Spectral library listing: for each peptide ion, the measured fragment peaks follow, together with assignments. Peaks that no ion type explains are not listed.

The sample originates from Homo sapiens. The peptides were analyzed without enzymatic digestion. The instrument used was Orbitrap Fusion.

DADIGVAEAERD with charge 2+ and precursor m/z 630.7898
159.076 6 <a2>
187.071 9 <b2>
286.139 2 <internal DIG>
290.146 2 <y2>
302.098 27 <b3>
401.166 1 <internal AEAE>
419.188 1 <y3>
472.205 5 <b5>
490.226 6 <y4>
571.271 3 <b6>
619.268 10 <y5>
621.780 1 <precursor-18(2+)>
690.305 43 <y6>
789.373 16 <y7>
846.393 100 <y8>
959.479 15 <y9>
1074.504 9 <y10>
Confidence: almost certain, 99%

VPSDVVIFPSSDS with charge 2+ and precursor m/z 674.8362
120.080 17 <F immonium>
185.091 18 <internal PS>
203.066 26 <y2-18>
221.076 19 <y2>
290.098 20 <y3-18>
300.119 19 <internal PSD>
387.151 36 <internal PSSD>
399.187 61 <b4>
470.260 26 <a5>
492.193 100 <y5>
498.255 86 <b5>
597.325 24 <b6>
611.339 75 <internal PSDVVI>
639.261 38 <y6>
710.409 82 <b7>
857.476 33 <b8>
Confidence: almost certain, 99%

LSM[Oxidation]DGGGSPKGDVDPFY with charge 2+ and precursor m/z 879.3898
120.081 16 <F immonium>
136.075 5 <Y immonium>
185.092 4 <internal SP>
213.087 5 <internal DP>
217.134 53 <internal PF-28>
226.155 10 <internal PK>
245.128 44 <internal PF>
263.070 11 <internal M[Oxidation]D>
329.149 28 <y2>
350.101 10 <internal SM[Oxidation]D>
360.156 4 <internal DPF>
426.202 80 <y3>
463.185 6 <b4>
497.271 10 <internal PKGDV>
541.229 14 <y4>
600.270 6 <b13-18(2+)>
609.283 4 <b13(2+)>
612.299 50 <internal PKGDVD>
666.792 12 <b14(2+)>
703.272 7 <b8-18>
715.316 6 <b15(2+)>
721.277 9 <b8>
882.429 3 <b10-64>
1037.495 35 <y9>
1118.475 12 <b12>
1217.543 17 <b13>
1238.573 7 <y12>
1268.575 55 <b14-64>
1295.602 21 <y13>
1314.555 21 <b14-18>
1332.572 100 <b14>
1410.607 11 <y14>
Confidence: almost certain, 99%